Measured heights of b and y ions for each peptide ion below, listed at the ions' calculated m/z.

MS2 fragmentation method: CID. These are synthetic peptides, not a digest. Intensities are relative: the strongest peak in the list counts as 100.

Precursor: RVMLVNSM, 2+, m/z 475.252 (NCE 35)
Masse 150.058 Int. 18 "y(1)"
Masse 237.090 Int. 28 "y(2)"
Masse 256.177 Int. 3 "b(2)"
Masse 300.189 Int. 3 "b(5)(2+)"
Masse 351.133 Int. 48 "y(3)"
Masse 357.210 Int. 3 "b(6)(2+)"
Masse 387.217 Int. 17 "b(3)"
Masse 400.726 Int. 89 "b(7)(2+)"
Masse 450.202 Int. 16 "y(4)"
Masse 500.301 Int. 29 "b(4)"
Masse 563.286 Int. 7 "y(5)"
Masse 599.370 Int. 100 "b(5)"
Masse 694.326 Int. 3 "y(6)"
Masse 713.413 Int. 46 "b(6)"
Masse 800.445 Int. 47 "b(7)"

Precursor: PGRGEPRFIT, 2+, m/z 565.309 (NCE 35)
Masse 233.150 Int. 2 "y(2)"
Masse 311.183 Int. 7 "b(3)"
Masse 368.204 Int. 5 "b(4)"
Masse 375.704 Int. 24 "b(7)(2+)"
Masse 410.222 Int. 1 "y(7)(2+)"
Masse 449.238 Int. 18 "b(8)(2+)"
Masse 488.272 Int. 3 "y(8)(2+)"
Masse 497.247 Int. 100 "b(5)"
Masse 505.780 Int. 40 "b(9)(2+)"
Masse 516.783 Int. 3 "y(9)(2+)"
Masse 536.319 Int. 2 "y(4)"
Masse 633.372 Int. 89 "y(5)"
Masse 819.436 Int. 11 "y(7)"

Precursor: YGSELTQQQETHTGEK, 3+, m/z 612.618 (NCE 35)
Masse 221.092 Int. 9 "b(2)"
Masse 308.124 Int. 5 "b(3)"
Masse 333.177 Int. 1 "y(3)"
Masse 401.190 Int. 3 "y(7)(2+)"
Masse 434.225 Int. 3 "y(4)"
Masse 437.167 Int. 3 "b(4)"
Masse 465.220 Int. 2 "y(8)(2+)"
Masse 529.249 Int. 4 "y(9)(2+)"
Masse 550.251 Int. 4 "b(5)"
Masse 571.283 Int. 2 "y(5)"
Masse 593.278 Int. 8 "y(10)(2+)"
Masse 643.802 Int. 62 "y(11)(2+)"
Masse 672.331 Int. 3 "y(6)"
Masse 700.344 Int. 55 "y(12)(2+)"
Masse 701.815 Int. 5 "b(12)(2+)"
Masse 764.866 Int. 27 "y(13)(2+)"
Masse 801.374 Int. 4 "y(7)"
Masse 808.382 Int. 100 "y(14)(2+)"
Masse 836.892 Int. 79 "y(15)(2+)"
Masse 845.371 Int. 3 "b(15)(2+)"
Masse 929.432 Int. 2 "y(8)"
Masse 1057.491 Int. 1 "y(9)"